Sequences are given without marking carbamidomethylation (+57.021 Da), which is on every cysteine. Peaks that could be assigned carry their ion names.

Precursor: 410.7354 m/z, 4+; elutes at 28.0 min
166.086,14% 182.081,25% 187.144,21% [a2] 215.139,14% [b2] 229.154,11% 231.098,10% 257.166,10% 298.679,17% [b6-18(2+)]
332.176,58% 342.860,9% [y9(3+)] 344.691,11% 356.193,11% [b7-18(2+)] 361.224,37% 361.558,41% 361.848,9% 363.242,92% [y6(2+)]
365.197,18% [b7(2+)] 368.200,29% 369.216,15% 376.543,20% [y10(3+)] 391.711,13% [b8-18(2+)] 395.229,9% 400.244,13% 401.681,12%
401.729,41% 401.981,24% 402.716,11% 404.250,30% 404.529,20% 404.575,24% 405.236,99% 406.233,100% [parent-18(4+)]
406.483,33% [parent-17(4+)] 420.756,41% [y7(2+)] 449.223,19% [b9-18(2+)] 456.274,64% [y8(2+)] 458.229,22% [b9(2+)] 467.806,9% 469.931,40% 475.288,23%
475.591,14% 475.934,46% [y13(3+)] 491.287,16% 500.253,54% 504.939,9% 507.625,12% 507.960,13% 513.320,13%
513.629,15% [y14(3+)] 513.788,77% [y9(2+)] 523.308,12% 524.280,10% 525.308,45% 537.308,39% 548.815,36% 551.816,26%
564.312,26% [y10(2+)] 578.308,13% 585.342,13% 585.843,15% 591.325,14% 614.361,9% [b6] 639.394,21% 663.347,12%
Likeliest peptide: TLRAATDADLPARRL
Estimated probability: 0.99
Elemental formula: C69H122N24O22
Mass error: -2.5 ppm
Backbone bonds with an ion: 7 of 14
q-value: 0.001
Source protein: Uncharacterized protein (CHLRE_09g416800v5, A8J525)
Protein's organism: Chlamydomonas reinhardtii
Residues whose order the peaks leave open: R3-A5, L10-L15

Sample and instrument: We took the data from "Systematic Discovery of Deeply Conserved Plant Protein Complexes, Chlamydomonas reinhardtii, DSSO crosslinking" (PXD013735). The sample was obtained from Chlamydomonas reinhardtii. Conditions of this sample: run type: fraction series; strain: UTEX 90; material: whole-cell native extract; treatment: DSSO crosslinking (0.5 mM, 1 hour); extract: size exclusion chromatography fraction of native extract; fraction: SEC fraction 6. Proteolytic enzyme: chymotrypsin. Instrument = Orbitrap Fusion Lumos; fragmentation = CID.